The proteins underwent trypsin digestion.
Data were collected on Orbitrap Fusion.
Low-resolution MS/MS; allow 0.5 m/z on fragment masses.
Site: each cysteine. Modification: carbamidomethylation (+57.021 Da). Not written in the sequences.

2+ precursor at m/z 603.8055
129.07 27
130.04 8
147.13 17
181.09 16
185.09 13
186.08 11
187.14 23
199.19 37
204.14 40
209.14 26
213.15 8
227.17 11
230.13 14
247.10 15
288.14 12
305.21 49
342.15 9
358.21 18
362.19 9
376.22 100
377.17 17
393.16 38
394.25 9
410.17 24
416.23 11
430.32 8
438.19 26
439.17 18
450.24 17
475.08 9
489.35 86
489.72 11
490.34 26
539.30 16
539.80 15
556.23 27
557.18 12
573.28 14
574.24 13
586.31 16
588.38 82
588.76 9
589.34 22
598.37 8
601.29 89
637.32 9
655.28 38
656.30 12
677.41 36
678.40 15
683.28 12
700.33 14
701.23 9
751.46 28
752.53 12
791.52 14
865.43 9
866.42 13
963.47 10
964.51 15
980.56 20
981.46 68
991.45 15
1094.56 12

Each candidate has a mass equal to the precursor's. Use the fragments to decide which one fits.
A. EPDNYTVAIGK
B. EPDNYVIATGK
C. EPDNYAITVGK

B (EPDNYVIATGK). The counts of b and y ions that match are 11 for A, 13 for B and 11 for C.

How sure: high
Annotated peaks:
129.07 y_1-H2O
147.13 y_1
187.14 y_2-NH3
199.19 a_2
204.14 y_2
209.14 b_2-H2O
227.17 b_2
288.14 y_3-NH3
305.21 y_3
342.15 b_3
358.21 y_4-H2O
376.22 y_4
377.17 y_4 M+1
438.19 b_4-H2O
489.35 y_5
539.30 y_10^2
588.38 y_6
601.29 b_5-H2O
700.33 b_6-H2O
751.46 y_7
752.53 y_7 M+1
865.43 y_8
963.47 y_9-NH3
980.56 y_9